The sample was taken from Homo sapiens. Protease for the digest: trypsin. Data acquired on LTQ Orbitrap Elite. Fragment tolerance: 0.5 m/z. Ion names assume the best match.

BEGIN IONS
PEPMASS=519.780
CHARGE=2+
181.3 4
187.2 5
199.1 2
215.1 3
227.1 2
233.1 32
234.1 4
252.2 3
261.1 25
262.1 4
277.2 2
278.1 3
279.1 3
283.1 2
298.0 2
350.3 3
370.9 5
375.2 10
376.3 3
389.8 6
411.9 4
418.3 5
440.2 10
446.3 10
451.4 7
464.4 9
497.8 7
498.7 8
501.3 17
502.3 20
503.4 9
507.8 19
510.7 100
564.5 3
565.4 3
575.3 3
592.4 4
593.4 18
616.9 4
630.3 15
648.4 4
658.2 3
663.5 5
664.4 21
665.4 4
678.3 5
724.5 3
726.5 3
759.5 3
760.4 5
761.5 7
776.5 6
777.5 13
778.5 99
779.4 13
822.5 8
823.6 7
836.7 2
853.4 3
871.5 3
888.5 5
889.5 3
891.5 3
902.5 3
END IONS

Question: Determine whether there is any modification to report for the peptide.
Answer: Yes. Reportable: a SILAC label on K9.

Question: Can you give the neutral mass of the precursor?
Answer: 1037.545 Da, from (m/z − 1.00728) × 2.

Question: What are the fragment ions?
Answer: y(2) +QK[Label:2H(4)] 279.1 | y(3) +A 350.3 | y(4) +N 464.4 | y(5) +E 593.4 | y(6) +A 664.4 | y(7) +N 778.5 | y(8) +L 891.5 | b(2) +FL 261.1 | b(3) +N 375.2 | b(4) +A 446.3 | b(8) 888.5 | y(7)-NH3 761.5 | b(8)-NH3 871.5 | a(2) 233.1 | a(4) 418.3 | precursor-H2O^2 510.7 | b(3) iso1 376.3 | y(6) iso1 665.4 | y(7) iso1 779.4 | b(8) iso1 889.5

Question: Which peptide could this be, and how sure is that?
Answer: FLNAENAQK[Label:2H(4)] (99%)

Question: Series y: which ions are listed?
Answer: y2, y3, y4, y5, y6, y7 and y8.

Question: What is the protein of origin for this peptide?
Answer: Ran-specific GTPase-activating protein (RANBP1, P43487), residues 142 to 150.

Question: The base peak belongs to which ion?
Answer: m/z 510.7 = precursor-H2O^2; the whole peptide after loss of water.